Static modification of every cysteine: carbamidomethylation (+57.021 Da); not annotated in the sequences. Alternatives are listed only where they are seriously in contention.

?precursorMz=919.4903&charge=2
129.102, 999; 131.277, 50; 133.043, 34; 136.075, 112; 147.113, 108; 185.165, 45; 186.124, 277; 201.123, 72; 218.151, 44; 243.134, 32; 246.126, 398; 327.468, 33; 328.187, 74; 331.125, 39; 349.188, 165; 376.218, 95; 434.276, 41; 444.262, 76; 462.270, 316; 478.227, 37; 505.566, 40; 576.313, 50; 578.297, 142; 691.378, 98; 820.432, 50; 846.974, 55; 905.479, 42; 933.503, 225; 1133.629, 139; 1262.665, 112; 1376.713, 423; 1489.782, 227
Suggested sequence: YGKLNESIIEIAMSAAK (0.99)
Mods: none; Chemical formula: C81H136N20O26S; Error: +0.3 ppm; Share of listed intensity explained: 84%; Cleavages seen: 11 of 16; From protein: Acetoacetyl-CoA thiolase (NVIE_020330, A0A060HM92); Residues: 15-31
Annotated peaks: {"129.102": "y1-H2O", "1376.713": "y13", "462.270": "b4", "186.124": "int GK", "1489.782": "y14", "933.503": "y9", "349.188": "b3", "578.297": "y6", "1133.629": "y11", "136.075": "immonium Y", "1262.665": "y12", "147.113": "y1", "691.378": "y7", "376.218": "y4", "444.262": "b4-H2O", "201.123": "y2-NH3", "820.432": "y8", "576.313": "b5", "218.151": "y2", "905.479": "b8", "434.276": "a4", "331.125": "int NES", "243.134": "int IE"}

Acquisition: The sample material stems from Nitrososphaera viennensis EN76. Sample details: strain: EN76; material: cells; treatment: copper limitation (TETA chelator); time: 13 days; extract: TRIzol protein extract. For digestion, trypsin was used. Mass spectrometer used: Q Exactive Plus. Where isotope peaks gave a fragment's charge, it was converted to its singly charged m/z.